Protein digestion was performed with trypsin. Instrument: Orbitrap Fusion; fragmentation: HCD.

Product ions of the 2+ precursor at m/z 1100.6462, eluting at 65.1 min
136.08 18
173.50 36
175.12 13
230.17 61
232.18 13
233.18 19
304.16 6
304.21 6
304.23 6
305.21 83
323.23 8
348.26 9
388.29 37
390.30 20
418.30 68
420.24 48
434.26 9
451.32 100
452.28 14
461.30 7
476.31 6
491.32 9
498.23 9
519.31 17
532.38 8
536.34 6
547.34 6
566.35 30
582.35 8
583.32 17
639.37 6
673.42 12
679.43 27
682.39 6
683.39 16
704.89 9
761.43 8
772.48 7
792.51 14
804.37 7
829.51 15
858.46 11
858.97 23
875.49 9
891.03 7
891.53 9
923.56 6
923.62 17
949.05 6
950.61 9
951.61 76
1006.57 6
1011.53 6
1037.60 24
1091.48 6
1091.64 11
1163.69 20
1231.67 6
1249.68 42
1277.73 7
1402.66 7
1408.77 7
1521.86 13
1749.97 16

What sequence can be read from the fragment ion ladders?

A neutral mass of 2199.278 Da follows from the precursor at m/z 1100.6462 with charge 2+.

We read the y series from the C-terminus, starting from water plus a proton (19.018):
y1 451.32: +432.30 = K(+304.21)
y2 566.35: +115.03 = D
y3 679.43: +113.08 = L/I
y4 792.51: +113.08 = L/I
y5 923.56: +131.05 = M
y6 1037.60: +114.04 = N
y8 1249.68: +212.08 = perhaps D + P (order unknown)
From the final y ion to the full peptide (MH+): 950.61 = an unread stretch

The b ladder begins at 1.007 (a proton) and is read from the N-terminus:
b1 420.24: +419.23 = D with the terminal +304.21
b2 519.31: +99.07 = V
b3 951.61: +432.30 = K(+304.21)
b5 1163.69: +212.08 = perhaps D + P (order unknown)
b6 1277.73: +114.04 = N
b7 1408.77: +131.04 = M
b8 1521.86: +113.09 = L/I
b10 1749.97: +228.11 = perhaps D + L/I, or E + V, or M + P (order unknown)
End of the b ladder to MH+ - H2O: 432.30 = K(+304.21)

Partial sequence: [TMTpro]-DVK[TMTpro][212.08 Da]NMLLDK[TMTpro]. Read L as L or I.

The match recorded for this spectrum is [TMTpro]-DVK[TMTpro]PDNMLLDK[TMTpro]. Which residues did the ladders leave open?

PD weighs 212.080, for the gap of 212.08.
Its calculated mass is 2199.275 Da, and the precursor gives 2199.278.

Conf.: very strong, 99%
Assigned peaks: 451.32 y1 | 305.21 whole tag | 951.61 b3 | 420.24 b1 | 1249.68 y8 | 566.35 y2 | 679.43 y3 | 1037.60 y6 | 1163.69 b5 | 519.31 b2 | 923.62 a3 | 1749.97 b10 | 792.51 y4 | 1521.86 b8 | 1091.64 precursor-H2O++ | 491.32 a2 | 704.89 b7++ | 875.49 b10++ | 891.53 y10++ isotope | 761.43 b8++ | 532.38 int VK[TMTpro] | 582.35 b5++ | 1277.73 b6 | 1408.77 b7 | 891.03 y10++ | 1231.67 y8-H2O | 639.37 b6++ | 923.56 y5